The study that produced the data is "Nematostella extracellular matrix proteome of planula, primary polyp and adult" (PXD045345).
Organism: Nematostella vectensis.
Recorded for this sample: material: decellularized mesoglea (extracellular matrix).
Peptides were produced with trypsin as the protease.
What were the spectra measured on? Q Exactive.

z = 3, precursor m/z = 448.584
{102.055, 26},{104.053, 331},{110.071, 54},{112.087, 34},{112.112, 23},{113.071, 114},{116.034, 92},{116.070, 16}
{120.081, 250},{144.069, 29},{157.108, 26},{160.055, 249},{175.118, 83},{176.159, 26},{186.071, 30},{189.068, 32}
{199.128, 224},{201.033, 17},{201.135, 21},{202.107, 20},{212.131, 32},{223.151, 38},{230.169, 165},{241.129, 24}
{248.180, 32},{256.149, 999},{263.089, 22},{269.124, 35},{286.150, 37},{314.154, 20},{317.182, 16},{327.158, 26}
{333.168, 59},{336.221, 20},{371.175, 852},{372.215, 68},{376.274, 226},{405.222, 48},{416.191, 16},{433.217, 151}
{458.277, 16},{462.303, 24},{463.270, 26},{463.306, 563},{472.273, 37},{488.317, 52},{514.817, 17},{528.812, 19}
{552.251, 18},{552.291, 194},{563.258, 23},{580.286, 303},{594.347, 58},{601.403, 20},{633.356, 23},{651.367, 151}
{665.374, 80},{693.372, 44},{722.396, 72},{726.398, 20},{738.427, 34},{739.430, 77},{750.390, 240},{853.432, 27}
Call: REFFLGMSK[TMT6plex] (prob. 0.99)
Formula: C59[13C]4H99N14[15N]O15S
Explained intensity: 47%
Organism: Nematostella vectensis
Measured neutral mass: 1342.730 Da
Fragment annotation:
{102.055, 26} [imm E],{104.053, 331} [imm M],{110.071, 54} [n/a],{112.087, 34} [imm R-17],{112.112, 23} [n/a],{113.071, 114} [n/a],{116.034, 92} [n/a],{116.070, 16} [n/a]
{120.081, 250} [imm F],{144.069, 29} [n/a],{157.108, 26} [n/a],{160.055, 249} [n/a],{175.118, 83} [n/a],{176.159, 26} [n/a],{186.071, 30} [n/a],{189.068, 32} [n/a]
{199.128, 224} [n/a],{201.033, 17} [n/a],{201.135, 21} [n/a],{202.107, 20} [n/a],{212.131, 32} [n/a],{223.151, 38} [y2-18^2+],{230.169, 165} [tag ion],{241.129, 24} [n/a]
{248.180, 32} [n/a],{256.149, 999} [n/a],{263.089, 22} [n/a],{269.124, 35} [b2-17],{286.150, 37} [b2],{314.154, 20} [n/a],{317.182, 16} [y4-18^2+],{327.158, 26} [n/a]
{333.168, 59} [n/a],{336.221, 20} [n/a],{371.175, 852} [n/a],{372.215, 68} [n/a],{376.274, 226} [y1],{405.222, 48} [a3],{416.191, 16} [b3-17],{433.217, 151} [b3]
{458.277, 16} [n/a],{462.303, 24} [n/a],{463.270, 26} [n/a],{463.306, 563} [y2],{472.273, 37} [n/a],{488.317, 52} [n/a],{514.817, 17} [n/a],{528.812, 19} [n/a]
{552.251, 18} [n/a],{552.291, 194} [a4],{563.258, 23} [b4-17],{580.286, 303} [b4],{594.347, 58} [y3],{601.403, 20} [n/a],{633.356, 23} [y4-18],{651.367, 151} [y4]
{665.374, 80} [a5],{693.372, 44} [b5],{722.396, 72} [a6],{726.398, 20} [n/a],{738.427, 34} [n/a],{739.430, 77} [n/a],{750.390, 240} [b6],{853.432, 27} [n/a]